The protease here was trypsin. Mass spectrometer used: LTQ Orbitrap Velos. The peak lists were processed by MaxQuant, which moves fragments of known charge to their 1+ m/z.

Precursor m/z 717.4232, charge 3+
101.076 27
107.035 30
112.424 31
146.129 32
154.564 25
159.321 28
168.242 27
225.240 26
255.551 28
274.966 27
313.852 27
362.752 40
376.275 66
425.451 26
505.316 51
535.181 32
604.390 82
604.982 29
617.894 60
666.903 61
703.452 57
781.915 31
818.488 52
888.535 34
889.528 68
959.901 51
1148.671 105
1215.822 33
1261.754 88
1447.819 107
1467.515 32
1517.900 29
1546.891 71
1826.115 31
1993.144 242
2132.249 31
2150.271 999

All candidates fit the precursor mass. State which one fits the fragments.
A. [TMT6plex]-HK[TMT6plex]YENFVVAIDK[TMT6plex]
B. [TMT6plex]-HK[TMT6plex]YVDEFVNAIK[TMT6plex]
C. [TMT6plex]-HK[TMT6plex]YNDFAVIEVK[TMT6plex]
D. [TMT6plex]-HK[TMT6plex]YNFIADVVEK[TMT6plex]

Choice D ([TMT6plex]-HK[TMT6plex]YNFIADVVEK[TMT6plex]).

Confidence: confident
Fragment matches:
  362.752 b2 2+
  376.275 y1
  505.316 y2
  604.390 y3
  666.903 b7 2+
  703.452 y4
  818.488 y5
  889.528 y6
  1148.671 b5
  1261.754 b6
  1447.819 b8
  1546.891 b9
  2150.271 precursor